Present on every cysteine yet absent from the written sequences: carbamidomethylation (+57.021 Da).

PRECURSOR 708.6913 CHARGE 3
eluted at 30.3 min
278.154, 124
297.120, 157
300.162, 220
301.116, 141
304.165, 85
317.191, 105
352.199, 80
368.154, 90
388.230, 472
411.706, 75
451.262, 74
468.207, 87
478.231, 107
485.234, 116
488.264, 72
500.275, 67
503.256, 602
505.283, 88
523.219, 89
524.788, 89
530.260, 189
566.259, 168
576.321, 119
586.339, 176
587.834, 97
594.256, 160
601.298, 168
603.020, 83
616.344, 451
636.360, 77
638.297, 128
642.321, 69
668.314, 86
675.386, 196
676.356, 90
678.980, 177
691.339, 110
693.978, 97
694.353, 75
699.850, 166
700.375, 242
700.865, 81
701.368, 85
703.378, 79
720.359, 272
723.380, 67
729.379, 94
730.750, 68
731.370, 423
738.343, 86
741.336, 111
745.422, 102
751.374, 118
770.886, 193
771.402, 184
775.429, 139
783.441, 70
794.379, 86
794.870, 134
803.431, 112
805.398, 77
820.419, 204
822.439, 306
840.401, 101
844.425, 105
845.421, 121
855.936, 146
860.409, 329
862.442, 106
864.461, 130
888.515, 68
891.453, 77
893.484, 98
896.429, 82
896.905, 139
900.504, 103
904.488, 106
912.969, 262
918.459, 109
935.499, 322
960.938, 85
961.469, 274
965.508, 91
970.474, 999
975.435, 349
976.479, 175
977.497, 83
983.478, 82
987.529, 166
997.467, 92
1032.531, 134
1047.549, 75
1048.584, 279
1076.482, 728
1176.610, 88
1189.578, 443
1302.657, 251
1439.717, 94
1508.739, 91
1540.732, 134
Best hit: ALDNAVTHLLTDEDLDAAAR, firm
Mods: none
Monoisotopic mass: 2123.0495 Da
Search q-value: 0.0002
Precursor neutral mass: 2123.052 Da
Specificity: one end was not made by the enzyme
Residues whose order the peaks leave open: A1-L2, A18-R20
Identified fragments: 300.162 (y3-NH3), 301.116 (internal DNA), 317.191 (y3), 352.199 (internal THL), 388.230 (y4), 411.706 (b8++), 468.207 (b5-NH3), 485.234 (b5), 503.256 (y5), 524.788 (b10++), 616.344 (y6), 668.314 (b7-NH3), 720.359 (y13++), 731.370 (y7), 770.886 (y14++), 805.398 (b8-NH3), 820.419 (y15++), 855.936 (y16++), 860.409 (y8), 912.969 (y17++), 918.459 (b9-NH3), 935.499 (b9), 961.469 (y18-H2O++), 970.474 (y18++), 975.435 (y9), 1048.584 (b10), 1076.482 (y10), 1189.578 (y11), 1302.657 (y12), 1439.717 (y13), 1508.739 (b14), 1540.732 (y14)

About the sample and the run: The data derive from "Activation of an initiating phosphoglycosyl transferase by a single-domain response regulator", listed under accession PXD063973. Sample organism: Myxococcus xanthus DK 1622. Recorded for this sample: strain: DK1622 background; material: cells. The peptides come from proteins digested with trypsin. MS instrument: Orbitrap Exploris 480 | fragmentation: HCD.